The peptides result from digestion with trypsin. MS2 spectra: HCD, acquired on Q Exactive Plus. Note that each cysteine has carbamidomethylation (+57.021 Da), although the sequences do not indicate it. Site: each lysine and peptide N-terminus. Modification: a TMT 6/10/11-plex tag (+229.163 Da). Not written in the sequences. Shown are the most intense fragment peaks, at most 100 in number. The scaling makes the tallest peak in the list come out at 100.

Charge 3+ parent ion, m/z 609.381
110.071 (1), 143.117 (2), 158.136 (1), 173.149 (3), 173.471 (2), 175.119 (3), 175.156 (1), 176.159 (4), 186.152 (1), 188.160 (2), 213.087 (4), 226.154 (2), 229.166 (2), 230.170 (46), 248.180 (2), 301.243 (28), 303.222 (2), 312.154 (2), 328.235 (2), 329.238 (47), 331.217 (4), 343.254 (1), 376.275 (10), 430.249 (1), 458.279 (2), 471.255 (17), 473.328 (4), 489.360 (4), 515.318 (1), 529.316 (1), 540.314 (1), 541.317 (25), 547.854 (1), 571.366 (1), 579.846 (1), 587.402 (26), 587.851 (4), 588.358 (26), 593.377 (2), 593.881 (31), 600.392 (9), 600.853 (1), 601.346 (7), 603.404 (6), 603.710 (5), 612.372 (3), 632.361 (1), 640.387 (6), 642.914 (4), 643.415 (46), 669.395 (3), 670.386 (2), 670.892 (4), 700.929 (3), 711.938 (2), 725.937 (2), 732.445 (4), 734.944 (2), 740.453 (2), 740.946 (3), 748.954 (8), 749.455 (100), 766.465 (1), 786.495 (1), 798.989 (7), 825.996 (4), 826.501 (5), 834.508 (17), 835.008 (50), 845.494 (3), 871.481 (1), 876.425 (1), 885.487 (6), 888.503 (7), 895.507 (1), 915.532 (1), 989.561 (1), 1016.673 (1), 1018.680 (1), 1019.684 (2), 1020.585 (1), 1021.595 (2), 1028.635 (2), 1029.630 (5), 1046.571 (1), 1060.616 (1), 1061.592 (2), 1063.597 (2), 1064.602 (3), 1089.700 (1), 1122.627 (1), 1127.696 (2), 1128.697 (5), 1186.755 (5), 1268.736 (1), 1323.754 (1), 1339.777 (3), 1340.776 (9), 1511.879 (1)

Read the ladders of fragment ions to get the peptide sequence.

Precursor: m/z 609.381; charge: 3+; neutral mass: 1825.121 Da.

y ions read from the C-terminal end; the starting point is water plus a proton (19.018):
y1 376.275: +357.257 = K(+229.16)
y2 489.360: +113.085 = L/I
y3 603.404: +114.044 = N
y4 732.445: +129.041 = E
y5 1089.700: +357.255 = K(+229.16)
y6 1186.755: +97.055 = P
MH+ minus the last y ion: 639.37 = an unresolved gap

Here is the b series, read from the N-terminus and starting from a proton (1.007):
b1 329.238: +328.231 = V with the terminal +229.16
b3 541.317: +212.079 = possibly D + P (order not shown)
b4 640.387: +99.070 = V

These steps get as far as V{212.079}VPKENLK, leaving the gaps open. I and L are not distinguished.

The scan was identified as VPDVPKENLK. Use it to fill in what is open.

PD weighs 212.080, for the gap of 212.079.
Calculated mass 1825.128 Da; observed 1825.121 Da.

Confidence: confident, 99%
Identified fragments:
213.087 int PD
230.170 tag ion
301.243 a1
312.154 int PDV
329.238 b1
376.275 y1
489.360 y2
541.317 b3
547.854 b6^2
593.881 y6^2
601.346 int KEN
603.404 y3
603.710 precursor-17^3
612.372 b7^2
640.387 b4
643.415 y7^2
669.395 b8^2
700.929 y8^2
725.937 b9^2
732.445 y4
740.453 y9-18^2
740.946 y9-17^2
749.455 y9^2
766.465 int PDVPK
895.507 int PDVPKE
1089.700 y5
1186.755 y6